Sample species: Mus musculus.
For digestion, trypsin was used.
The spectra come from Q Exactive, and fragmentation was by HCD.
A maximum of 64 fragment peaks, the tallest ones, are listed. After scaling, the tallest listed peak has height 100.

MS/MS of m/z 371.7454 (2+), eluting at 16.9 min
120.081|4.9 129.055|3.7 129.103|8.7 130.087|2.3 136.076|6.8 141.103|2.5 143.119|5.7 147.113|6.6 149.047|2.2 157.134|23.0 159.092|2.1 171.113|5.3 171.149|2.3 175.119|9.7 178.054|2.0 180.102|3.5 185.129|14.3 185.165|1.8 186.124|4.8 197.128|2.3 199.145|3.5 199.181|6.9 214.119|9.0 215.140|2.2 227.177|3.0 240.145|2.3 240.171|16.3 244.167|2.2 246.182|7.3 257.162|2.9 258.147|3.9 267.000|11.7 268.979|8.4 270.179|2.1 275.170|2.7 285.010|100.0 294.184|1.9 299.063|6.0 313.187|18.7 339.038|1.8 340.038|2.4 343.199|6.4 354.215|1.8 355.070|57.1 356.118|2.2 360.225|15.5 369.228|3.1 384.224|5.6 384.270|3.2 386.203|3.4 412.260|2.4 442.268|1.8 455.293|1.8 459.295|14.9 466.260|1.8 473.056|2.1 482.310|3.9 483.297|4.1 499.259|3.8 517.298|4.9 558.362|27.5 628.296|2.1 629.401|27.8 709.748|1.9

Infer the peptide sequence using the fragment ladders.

Since the precursor at m/z 371.7454 has charge 2+, its neutral mass is 741.476 Da.

Stepping through the y ions from the C-terminus, beginning from water plus a proton (19.018):
y1 147.113: +128.095 = K
y2 246.182: +99.069 = V
y3 360.225: +114.043 = N
y4 459.295: +99.070 = V
y5 558.362: +99.067 = V
y6 629.401: +71.039 = A
Between the last y ion and the whole peptide (MH+): 113.08 = L/I

We match the spectrum to LAVVNVK, calculated mass 741.475 Da. Caveat: nothing in these steps tells L from I.

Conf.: secure, 99%
Labelled peaks:
129.103,y1-H2O+
130.087,y1-NH3+
147.113,y1+
157.134,a2+
185.129,b2+
246.182,y2+
270.179,internal-AVV
313.187,internal-VVN
343.199,y3-NH3+
360.225,y3+
384.224,internal-AVVN
442.268,y4-NH3+
459.295,y4+
558.362,y5+
629.401,y6+